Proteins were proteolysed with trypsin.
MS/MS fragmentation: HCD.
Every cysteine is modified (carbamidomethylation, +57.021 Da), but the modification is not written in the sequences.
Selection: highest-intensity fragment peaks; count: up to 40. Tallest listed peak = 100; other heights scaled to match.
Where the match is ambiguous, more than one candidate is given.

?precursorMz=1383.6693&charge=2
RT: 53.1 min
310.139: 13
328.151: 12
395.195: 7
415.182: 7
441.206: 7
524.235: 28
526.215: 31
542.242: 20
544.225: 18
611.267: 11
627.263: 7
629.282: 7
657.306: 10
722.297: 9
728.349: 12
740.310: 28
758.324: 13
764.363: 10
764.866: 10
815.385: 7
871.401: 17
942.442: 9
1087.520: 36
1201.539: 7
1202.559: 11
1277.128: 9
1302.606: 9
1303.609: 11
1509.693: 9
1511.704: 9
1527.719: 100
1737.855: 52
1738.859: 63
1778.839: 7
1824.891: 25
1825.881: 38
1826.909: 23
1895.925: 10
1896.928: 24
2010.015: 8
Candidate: [Acetyl]-ATPTESELASPIPQTNPGSYEELHR (90%)
Modified residues: acetylation on the N-terminus; Formula: C119H184N32O44; Precursor neutral mass: 2765.324 Da; Order taken from the database: A1-E5, P11-I12, P13-Q14, T15-N16, P17-R25
What each peak is:
ion	m/z
internal PTE-H2O	310.139
internal PTE	328.151
b4-H2O	395.195
internal PTES	415.182
b5-H2O	524.235
b5	542.242
internal PTESE	544.225
b6-H2O	611.267
b6	629.282
internal PTESEL	657.306
b7-H2O	740.310
b7	758.324
y13 2+	764.363
y13 2+ M+1	764.866
b8	871.401
b9	942.442
y9	1087.520
y11	1302.606
y11 M+1	1303.609
y13	1527.719
y15	1737.855
y15 M+1	1738.859
y16	1824.891
y16 M+1	1825.881
y17	1895.925